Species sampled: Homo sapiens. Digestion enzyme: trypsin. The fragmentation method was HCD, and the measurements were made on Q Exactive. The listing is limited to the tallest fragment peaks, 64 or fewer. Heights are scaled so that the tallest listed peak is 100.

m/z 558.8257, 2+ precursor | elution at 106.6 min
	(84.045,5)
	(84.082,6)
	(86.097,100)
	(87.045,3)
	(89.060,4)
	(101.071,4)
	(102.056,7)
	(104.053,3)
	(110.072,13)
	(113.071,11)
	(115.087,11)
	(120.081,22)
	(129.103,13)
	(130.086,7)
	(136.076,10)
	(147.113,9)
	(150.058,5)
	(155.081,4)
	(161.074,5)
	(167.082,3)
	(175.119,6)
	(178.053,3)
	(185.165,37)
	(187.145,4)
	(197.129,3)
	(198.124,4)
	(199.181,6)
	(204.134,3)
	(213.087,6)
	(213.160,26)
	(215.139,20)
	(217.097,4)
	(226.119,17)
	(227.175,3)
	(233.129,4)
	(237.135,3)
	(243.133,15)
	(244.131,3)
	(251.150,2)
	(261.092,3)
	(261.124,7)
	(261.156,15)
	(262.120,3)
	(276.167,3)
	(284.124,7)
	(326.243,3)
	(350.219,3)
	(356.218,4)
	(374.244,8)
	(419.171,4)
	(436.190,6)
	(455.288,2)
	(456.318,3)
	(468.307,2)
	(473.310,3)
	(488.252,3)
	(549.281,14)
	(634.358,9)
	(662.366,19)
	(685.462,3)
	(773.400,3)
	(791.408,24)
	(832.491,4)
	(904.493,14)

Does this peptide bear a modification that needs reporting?
Yes. Modification list: carbamidomethylation on C7.

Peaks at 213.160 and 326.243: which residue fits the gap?
They sit 113.083 apart, and that matches leucine or isoleucine (L/I) (residue mass 113.084).

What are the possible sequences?
VLIEILC[+57.0215]TR (0.99)

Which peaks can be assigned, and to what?
175.119 y1 | 276.167 y2 | 549.281 y4 | 662.366 y5 | 791.408 y6 | 904.493 y7 | 213.160 b2 | 326.243 b3 | 455.288 b4 | 419.171 y3-17 | 773.400 y6-18 | 185.165 a2 | 199.181 int. LI-28 | 215.139 int. IE-28 | 227.175 int. LI | 243.133 int. IE | 356.218 int. LIE | 488.252 int. ILC[+57.0215]T | 84.045 imm(E-18) | 86.097 imm(L/I) | 102.056 imm(E)

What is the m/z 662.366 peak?
The peak at m/z 662.366 belongs to y5, i.e. the last 5 residues (ILCTR), charge 1+.

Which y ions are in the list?
y1, y2, y4, y5, y6 and y7.